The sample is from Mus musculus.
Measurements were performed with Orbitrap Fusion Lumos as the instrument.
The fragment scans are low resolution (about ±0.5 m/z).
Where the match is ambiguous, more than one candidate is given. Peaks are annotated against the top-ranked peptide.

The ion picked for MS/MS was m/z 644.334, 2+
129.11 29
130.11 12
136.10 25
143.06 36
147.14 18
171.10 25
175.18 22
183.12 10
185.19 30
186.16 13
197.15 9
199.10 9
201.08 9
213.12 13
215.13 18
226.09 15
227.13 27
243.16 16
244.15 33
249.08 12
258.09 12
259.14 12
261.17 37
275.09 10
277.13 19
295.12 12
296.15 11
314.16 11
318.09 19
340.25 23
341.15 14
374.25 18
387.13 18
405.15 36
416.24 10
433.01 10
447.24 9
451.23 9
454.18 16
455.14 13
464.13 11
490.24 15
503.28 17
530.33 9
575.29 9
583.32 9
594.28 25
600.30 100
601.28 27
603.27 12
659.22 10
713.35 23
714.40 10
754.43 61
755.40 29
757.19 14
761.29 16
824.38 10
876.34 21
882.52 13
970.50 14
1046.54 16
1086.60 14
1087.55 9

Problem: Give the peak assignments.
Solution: 147.14 y1, 261.17 y2, 374.25 y3, 503.28 y4, 600.30 y5, 713.35 y6, 970.50 y8, 171.10 b2, 318.09 b3, 447.24 b4, 575.29 b5, 129.11 y1-H2O, 243.16 y2-H2O, 244.15 y2-NH3, 583.32 y5-NH3, 143.06 a2, 601.28 y5 isotope, 714.40 y6 isotope

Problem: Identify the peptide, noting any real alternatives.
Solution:
* AVM[Oxidation]EQIPEINK, 99%

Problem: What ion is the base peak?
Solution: You are looking at y5 at m/z 600.30, which corresponds to the last 5 residues (PEINK), charge 1+.

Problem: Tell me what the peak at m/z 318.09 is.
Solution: At m/z 318.09: b3, corresponding to the first 3 residues (AVM), charge 1+.